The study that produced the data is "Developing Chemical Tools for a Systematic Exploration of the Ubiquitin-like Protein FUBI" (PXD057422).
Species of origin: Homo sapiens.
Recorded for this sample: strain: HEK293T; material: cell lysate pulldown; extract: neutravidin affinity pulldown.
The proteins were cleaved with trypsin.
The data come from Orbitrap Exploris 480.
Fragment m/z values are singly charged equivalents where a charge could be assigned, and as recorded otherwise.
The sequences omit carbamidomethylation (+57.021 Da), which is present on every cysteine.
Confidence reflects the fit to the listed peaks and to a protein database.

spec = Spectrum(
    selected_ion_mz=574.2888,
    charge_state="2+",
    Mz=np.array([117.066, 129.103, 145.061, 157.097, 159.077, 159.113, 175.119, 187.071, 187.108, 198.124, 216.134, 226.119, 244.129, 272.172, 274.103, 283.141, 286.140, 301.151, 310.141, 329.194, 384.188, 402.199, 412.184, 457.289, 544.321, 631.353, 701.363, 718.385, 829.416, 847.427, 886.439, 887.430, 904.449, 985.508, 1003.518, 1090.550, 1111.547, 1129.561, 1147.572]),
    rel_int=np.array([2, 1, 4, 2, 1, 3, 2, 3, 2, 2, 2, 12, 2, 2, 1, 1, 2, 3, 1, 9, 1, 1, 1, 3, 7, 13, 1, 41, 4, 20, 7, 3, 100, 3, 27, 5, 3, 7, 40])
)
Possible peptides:
1. GSVGESSSKGPR [99%]
Precursor error: +0.1 ppm
Bond coverage: 11 of 11
Taxon: Homo sapiens
Order not shown by the fragments: none
Ions assigned:
y1	175.12
y2	272.17
y3	329.19
y4	457.29
y5	544.32
y6	631.35
y7	718.39
y8	847.43
y9	904.45
y10	1003.52
y11	1090.55
b2	145.06
b3	244.13
b4	301.15
y7-NH3	701.36
y8-H2O	829.42
y9-H2O	886.44
y9-NH3	887.43
y10-H2O	985.51
b3-H2O	226.12
b4-H2O	283.14
b5-H2O	412.18
a2	117.07
a3	216.13
p	1147.57
VG-CO internal	129.10
VG internal	157.10
GE-CO internal	159.08
SV-CO internal	159.11
GE internal	187.07
SV internal	187.11
GES internal	274.10
VGE internal	286.14